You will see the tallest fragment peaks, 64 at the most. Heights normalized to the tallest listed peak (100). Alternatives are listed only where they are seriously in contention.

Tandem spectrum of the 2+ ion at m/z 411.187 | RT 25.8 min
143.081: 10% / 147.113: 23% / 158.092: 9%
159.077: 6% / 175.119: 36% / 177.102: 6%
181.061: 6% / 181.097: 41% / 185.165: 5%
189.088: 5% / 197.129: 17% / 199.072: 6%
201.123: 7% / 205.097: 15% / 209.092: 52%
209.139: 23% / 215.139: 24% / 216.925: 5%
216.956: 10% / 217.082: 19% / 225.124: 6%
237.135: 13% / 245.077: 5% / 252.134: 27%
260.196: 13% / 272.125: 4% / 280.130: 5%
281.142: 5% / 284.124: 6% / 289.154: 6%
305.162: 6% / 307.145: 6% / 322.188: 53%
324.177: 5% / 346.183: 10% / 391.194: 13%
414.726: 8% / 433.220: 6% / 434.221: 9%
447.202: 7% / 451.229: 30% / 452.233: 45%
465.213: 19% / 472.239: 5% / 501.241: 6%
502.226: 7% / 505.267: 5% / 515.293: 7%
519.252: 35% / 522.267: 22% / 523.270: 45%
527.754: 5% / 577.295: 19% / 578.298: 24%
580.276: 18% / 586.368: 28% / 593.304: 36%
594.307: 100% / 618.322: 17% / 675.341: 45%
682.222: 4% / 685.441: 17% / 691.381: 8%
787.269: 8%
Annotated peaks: y1 at 147.113; a2 at 217.082; y5 at 577.295; y5^2+ at 289.154; b2 at 245.077
Peptide matches:
1) DEPDAFK (55%)
Precursor neutral mass: 820.359 Da

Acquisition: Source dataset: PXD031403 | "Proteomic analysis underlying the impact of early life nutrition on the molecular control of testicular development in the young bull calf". The sample was taken from Bos taurus. Recorded for this sample: material: testes parenchyma. Peptides were generated by digestion with trypsin. Fragmentation by HCD; spectra measured on Q Exactive.